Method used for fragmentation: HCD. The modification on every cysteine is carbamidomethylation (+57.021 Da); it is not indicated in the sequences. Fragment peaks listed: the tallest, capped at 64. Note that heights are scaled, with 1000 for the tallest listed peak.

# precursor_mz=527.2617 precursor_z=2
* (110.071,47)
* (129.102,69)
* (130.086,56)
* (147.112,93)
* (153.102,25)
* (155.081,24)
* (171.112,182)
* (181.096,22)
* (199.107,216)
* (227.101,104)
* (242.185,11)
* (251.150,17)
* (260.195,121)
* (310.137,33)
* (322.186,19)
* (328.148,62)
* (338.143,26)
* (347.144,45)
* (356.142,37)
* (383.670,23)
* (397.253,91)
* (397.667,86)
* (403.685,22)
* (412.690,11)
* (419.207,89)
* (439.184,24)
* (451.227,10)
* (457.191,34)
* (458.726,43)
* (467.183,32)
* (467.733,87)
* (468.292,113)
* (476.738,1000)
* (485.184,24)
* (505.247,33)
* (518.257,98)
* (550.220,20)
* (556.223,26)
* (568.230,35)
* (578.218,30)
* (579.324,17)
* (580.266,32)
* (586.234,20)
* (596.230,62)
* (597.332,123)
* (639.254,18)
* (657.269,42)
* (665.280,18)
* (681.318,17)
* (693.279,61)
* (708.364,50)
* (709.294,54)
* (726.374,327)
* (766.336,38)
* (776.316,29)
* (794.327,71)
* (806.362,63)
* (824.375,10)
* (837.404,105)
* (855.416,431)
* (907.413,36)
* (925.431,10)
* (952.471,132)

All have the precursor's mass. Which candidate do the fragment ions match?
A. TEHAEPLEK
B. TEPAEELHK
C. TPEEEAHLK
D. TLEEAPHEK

It is C, TPEEEAHLK.

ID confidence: very strong
Ions assigned: 147.112: y1 | 260.195: y2 | 397.253: y3 | 468.292: y4 | 597.332: y5 | 726.374: y6 | 855.416: y7 | 952.471: y8 | 476.738: y8++ | 199.107: b2 | 328.148: b3 | 457.191: b4 | 586.234: b5 | 657.269: b6 | 794.327: b7 | 397.667: b7++ | 907.413: b8 | 129.102: y1-H2O | 130.086: y1-NH3 | 242.185: y2-H2O | 579.324: y5-H2O | 708.364: y6-H2O | 837.404: y7-H2O | 419.207: y7-H2O++ | 467.733: y8-H2O++ | 181.096: b2-H2O | 310.137: b3-H2O | 439.184: b4-H2O | 639.254: b6-H2O | 776.316: b7-H2O | 171.112: a2 | 766.336: a7 | 518.257: prec-H2O++ | 227.101: PE internal | 251.150: HL internal | 322.186: AHL internal | 338.143: EAH internal | 356.142: PEE internal | 451.227: EAHL internal | 467.183: EEAH internal | 485.184: PEEE internal | 556.223: PEEEA internal | 693.279: PEEEAH internal | 110.071: Imm-H